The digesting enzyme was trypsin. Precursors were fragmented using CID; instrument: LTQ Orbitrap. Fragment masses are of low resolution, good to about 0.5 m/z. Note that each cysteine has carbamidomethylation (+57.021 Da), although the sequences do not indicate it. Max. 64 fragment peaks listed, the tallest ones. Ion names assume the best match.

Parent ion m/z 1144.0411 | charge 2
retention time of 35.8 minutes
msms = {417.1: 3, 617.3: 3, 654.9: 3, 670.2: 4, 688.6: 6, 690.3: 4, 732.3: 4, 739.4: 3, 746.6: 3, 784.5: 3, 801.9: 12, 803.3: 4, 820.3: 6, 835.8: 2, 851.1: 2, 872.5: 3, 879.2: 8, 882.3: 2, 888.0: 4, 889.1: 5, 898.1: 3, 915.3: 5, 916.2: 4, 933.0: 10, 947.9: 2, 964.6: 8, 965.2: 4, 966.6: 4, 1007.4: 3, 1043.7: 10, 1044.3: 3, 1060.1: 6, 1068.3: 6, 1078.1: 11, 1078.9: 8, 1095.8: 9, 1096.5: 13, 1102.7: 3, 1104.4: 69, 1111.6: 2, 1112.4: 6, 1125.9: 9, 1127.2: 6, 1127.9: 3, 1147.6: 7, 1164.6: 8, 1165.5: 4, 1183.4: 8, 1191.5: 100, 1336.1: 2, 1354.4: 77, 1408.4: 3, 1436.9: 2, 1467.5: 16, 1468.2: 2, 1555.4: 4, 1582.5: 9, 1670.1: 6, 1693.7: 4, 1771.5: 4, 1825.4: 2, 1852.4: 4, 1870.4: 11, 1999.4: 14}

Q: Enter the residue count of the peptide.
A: 19 residues in total.

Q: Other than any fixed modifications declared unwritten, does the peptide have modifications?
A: Yes, namely oxidation on M13.

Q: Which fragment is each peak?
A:
y_3+: 417.1
y_5+: 617.3
y_6+: 732.3
b_7-H2O+: 801.9
b_7-NH3+: 803.3
b_7+: 820.3
y_7+: 879.2
b_8-H2O+: 915.3
b_8+: 933.0
y_8+: 1007.4
y_17++: 1043.7
a_9+: 1068.3
b_9-H2O+ or y_18-H2O++: 1078.1
b_9+: 1096.5
y_9+: 1104.4
b_10+: 1183.4
y_10+: 1191.5
y_11+: 1354.4
b_12+: 1408.4
y_12+: 1467.5
b_13+: 1555.4
y_13+: 1582.5
y_14-NH3+: 1693.7
b_15+: 1771.5
b_16+: 1870.4
b_17+: 1999.4

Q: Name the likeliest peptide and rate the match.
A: ISFNDQDIYSPQM[+15.9949]DTVELR
Confidence: 0.99
Competing matches: none

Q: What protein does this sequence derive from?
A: Phosphate ABC transporter ATP-binding protein (PhoT family) (C8U37_106144, A0A2T5IMF9), residues 69 to 87.